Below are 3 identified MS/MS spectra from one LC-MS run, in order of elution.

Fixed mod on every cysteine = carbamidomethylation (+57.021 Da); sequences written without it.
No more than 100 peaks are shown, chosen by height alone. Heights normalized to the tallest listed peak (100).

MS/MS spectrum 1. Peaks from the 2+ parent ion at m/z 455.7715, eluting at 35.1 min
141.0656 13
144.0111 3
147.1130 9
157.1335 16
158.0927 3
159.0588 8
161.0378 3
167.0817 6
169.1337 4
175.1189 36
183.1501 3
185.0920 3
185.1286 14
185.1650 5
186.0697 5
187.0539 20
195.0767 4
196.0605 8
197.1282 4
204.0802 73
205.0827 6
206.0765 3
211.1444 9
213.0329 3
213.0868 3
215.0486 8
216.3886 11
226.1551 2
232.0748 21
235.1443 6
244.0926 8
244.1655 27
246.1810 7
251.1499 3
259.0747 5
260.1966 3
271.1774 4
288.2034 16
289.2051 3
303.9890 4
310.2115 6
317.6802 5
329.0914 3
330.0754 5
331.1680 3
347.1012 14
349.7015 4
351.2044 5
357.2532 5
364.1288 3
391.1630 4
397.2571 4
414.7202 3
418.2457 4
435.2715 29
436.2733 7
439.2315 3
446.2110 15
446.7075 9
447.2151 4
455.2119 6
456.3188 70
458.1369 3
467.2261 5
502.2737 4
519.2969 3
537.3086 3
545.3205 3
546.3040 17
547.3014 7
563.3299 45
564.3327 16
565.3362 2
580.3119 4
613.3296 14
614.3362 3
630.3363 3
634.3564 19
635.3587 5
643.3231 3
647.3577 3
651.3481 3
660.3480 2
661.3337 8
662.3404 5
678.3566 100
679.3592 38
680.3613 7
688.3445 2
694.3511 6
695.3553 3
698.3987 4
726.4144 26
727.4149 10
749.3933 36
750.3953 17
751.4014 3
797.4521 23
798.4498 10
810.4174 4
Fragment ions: 147.11 -> y1 +K, 260.20 -> y2 +L, 397.26 -> y3 +H, 613.33 -> y5 +SE, 726.41 -> y6 +L, 797.45 -> y7 +A, 185.13 -> b2 +IA, 651.35 -> b6, 157.13 -> a2, 614.34 -> y5 M+1, 727.41 -> y6 M+1, 798.45 -> y7 M+1
Peptide candidates: {"IALSEHLK": "90%"}
Chemical formula: C41H71N11O12 | Precursor mass error: +0.1 ppm | Bond coverage: 6 of 7 | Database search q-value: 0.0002 | Species: Bos taurus
Likely also present: CADQFIR (2+, m/z 455.22): 175.12 -> y1, 232.07 -> b2, 288.20 -> y2, 347.10 -> b3, 435.27 -> y3, 563.33 -> y4, 678.36 -> y5, 749.39 -> y6

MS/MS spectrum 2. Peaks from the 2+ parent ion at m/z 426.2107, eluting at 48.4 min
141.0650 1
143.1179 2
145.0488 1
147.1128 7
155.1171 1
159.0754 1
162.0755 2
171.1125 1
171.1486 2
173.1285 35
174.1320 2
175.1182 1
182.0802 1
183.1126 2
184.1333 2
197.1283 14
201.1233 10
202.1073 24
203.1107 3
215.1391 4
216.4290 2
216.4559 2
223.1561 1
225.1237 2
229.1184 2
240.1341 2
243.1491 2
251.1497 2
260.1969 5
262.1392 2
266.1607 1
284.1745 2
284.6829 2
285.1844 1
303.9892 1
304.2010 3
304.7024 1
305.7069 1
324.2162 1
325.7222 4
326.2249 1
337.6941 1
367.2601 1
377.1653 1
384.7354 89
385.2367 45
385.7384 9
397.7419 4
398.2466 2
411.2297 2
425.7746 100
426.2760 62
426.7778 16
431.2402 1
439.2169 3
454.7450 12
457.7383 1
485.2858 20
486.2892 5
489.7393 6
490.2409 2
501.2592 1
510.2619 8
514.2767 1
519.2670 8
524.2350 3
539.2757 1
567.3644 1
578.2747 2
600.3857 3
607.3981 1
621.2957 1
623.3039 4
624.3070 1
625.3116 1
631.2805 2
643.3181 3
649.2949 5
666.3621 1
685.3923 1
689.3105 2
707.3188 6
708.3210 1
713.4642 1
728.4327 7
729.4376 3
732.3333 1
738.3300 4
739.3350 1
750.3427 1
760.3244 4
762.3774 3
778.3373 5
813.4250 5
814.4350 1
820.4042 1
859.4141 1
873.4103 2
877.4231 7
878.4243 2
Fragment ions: 147.11 -> y1 +K, 262.14 -> y2 +D, 377.17 -> y3 +D, 524.24 -> y4 +F, 623.30 -> y5 +V, 738.33 -> y6 +D, 229.12 -> b2 +LD, 201.12 -> a2, 624.31 -> y5 M+1, 739.34 -> y6 M+1
Peptide candidates: {"LDVFDDK": "90%"}
Chemical formula: C38H58N8O14 | Precursor mass error: -0.5 ppm | Bond coverage: 6 of 6 | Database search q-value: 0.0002
Likely also present: TVVTGIEM(+15.99)FHK (3+, m/z 426.56): 431.24 -> y3, 578.27 -> y4, 707.32 -> y5, 820.40 -> y6, 877.42 -> y7

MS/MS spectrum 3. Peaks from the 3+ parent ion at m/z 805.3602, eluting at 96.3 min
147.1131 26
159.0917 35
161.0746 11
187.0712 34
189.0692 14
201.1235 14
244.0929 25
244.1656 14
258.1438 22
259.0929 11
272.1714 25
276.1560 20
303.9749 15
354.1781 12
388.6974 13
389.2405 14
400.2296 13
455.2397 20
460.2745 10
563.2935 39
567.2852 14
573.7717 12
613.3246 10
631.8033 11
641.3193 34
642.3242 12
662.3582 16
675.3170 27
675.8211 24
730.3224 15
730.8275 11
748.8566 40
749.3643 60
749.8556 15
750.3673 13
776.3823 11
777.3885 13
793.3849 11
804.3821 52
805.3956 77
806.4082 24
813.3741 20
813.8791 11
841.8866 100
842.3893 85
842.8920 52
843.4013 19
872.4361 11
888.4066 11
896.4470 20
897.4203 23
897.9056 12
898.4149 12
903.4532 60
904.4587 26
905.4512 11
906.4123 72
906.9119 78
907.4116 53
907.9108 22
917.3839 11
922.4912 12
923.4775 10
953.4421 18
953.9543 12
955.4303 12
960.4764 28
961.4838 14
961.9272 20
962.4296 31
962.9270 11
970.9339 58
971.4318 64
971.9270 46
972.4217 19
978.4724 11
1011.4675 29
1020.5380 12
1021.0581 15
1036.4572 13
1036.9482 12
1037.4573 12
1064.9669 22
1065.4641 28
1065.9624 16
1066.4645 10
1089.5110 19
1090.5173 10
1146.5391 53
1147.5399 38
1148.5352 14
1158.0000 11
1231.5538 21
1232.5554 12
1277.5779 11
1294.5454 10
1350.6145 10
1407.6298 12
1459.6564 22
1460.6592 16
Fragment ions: 272.17 -> y2 +PR, 400.23 -> y3 +Q, 563.29 -> y4 +Y, 749.36 -> y5 +W, 896.45 -> y6 +F, 1011.47 -> y7 +D, 1231.55 -> y9 +GY, 1459.66 -> y11 +PM, 730.32 -> y11++, 970.93 -> y17++, 955.43 -> b10, 897.91 -> y16-H2O++, 961.93 -> y17-H2O++, 962.43 -> y17-NH3++, 354.18 -> int. PGGAA, 159.09 -> imm W, 730.83 -> y11++ M+1, 750.37 -> y5 M+1, 898.41 -> y16-H2O++ M+1, 962.93 -> y17-NH3++ M+1, 971.43 -> y17++ M+1, 971.93 -> y17++ M+2, 972.42 -> y17++ M+3, 1232.56 -> y9 M+1, 1460.66 -> y11 M+1
Peptide candidates: {"GTWEQPGGAAPMGYDFWYQPR": "99%"}
Chemical formula: C112H148N28O31S | Precursor mass error: +0.1 ppm | Bond coverage: 9 of 20 | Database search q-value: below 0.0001 | Species: Bos taurus
Likely also present: AFVHWYVGEGMEEGEFSEAREDMAALEK (4+, m/z 805.11): 147.11 -> y1, 276.16 -> y2, 389.24 -> y3, 455.24 -> b4, 460.27 -> y4, 641.32 -> b5, 662.36 -> y6, 804.38 -> b6, 903.45 -> b7, 960.48 -> b8, 1089.51 -> b9, 1146.54 -> b10, 1277.58 -> b11

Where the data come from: Material from Bos taurus was analysed. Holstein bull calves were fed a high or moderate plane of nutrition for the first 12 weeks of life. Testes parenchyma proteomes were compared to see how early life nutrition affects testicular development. Testis tissue homogenized, digested with PreOmics iST kit; label-free DDA on Q Exactive HF-X with M-Class UPLC, C18 column, 85 min gradient. The sample: material: testes parenchyma. The proteins were cleaved with trypsin. Spectra were acquired by HCD fragmentation.